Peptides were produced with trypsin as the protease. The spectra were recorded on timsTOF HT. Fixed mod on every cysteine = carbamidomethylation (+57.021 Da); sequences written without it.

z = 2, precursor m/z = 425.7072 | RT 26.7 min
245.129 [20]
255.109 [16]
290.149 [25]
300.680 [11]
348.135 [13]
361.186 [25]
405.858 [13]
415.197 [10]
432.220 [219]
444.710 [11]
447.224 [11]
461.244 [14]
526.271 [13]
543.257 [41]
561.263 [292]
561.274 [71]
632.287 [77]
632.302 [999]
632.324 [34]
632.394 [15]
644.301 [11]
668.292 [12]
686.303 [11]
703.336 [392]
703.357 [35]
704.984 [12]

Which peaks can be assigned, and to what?
361.186: y3+
432.220: y4+
632.302: y6+
703.336: y7+
290.149: b3+
561.263: b6+
415.197: y4-NH3+
686.303: y7-NH3+
543.257: b6-H2O+

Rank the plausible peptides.
FAAEAADR - near certain, 99%

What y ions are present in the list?
y3, y4, y6 and y7.

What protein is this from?
Holin (A0A6M4B9V0, Pseudomonas phage), residues 97 to 104.

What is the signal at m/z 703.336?
The peak at m/z 703.336 is the ion y7+, which here means the last 7 residues (AAEAADR), charge 1+.